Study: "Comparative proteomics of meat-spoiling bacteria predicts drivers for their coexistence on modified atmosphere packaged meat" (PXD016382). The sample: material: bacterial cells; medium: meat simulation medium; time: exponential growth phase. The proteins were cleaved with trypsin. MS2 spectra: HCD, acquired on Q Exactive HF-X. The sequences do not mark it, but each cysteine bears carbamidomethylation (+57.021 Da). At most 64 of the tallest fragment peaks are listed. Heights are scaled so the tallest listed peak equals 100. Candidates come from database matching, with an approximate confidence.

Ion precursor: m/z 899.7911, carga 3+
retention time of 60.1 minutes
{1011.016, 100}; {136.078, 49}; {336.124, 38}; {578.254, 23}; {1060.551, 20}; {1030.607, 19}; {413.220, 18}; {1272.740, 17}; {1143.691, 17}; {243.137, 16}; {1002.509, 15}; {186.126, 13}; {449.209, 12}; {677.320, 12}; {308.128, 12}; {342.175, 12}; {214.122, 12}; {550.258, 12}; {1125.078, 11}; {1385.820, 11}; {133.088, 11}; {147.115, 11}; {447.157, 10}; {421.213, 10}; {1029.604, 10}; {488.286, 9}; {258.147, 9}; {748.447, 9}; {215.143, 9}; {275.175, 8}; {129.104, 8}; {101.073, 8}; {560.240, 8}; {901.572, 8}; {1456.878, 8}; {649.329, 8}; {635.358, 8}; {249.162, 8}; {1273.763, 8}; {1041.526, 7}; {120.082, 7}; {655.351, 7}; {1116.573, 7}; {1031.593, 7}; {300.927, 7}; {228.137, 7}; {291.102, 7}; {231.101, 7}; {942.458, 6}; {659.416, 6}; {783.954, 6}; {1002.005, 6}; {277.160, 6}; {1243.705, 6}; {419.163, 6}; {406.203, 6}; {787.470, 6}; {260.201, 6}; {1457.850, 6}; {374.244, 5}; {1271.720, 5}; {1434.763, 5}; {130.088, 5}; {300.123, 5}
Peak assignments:
m/z 101.073: imm Q
m/z 120.082: imm F
m/z 129.104: y1-H2O
m/z 130.088: y1-NH3
m/z 136.078: imm Y
m/z 147.115: y1
m/z 186.126: int(NV-CO)
m/z 214.122: int(NV)
m/z 215.143: int(LE-CO)
m/z 228.137: int(VQ)
m/z 243.137: int(LE)
m/z 249.162: int(YL-CO)
m/z 258.147: y2-NH3
m/z 275.175: y2
m/z 277.160: int(YL)
m/z 300.123: int(PSD)
m/z 308.128: a3
m/z 336.124: b3
m/z 374.244: y3
m/z 406.203: int(YLE)
m/z 421.213: a4
m/z 449.209: b4
m/z 488.286: y4
m/z 550.258: a5
m/z 560.240: b5-H2O
m/z 578.254: b5
m/z 635.358: y5
m/z 649.329: a6
m/z 677.320: b6
m/z 748.447: y6
m/z 1002.005: y17-H2O^2+
m/z 1002.509: y17-NH3^2+
m/z 1011.016: y17^2+
m/z 1060.551: y18^2+
m/z 1125.078: y19^2+
Peptide: N(+0.98)GYLEVPSDTWNDTDKILFNVQK (0.98)
Formula: C121H181N29O41
Calculated monoisotopic mass: 2696.2970 Da
Error: +20.2 ppm
Share of listed intensity explained: 67%
Bonds covered: 10 of 22
Neutral mass: 2696.351 Da
Order not fixed by the main ion series: N1-Y3, P7-I17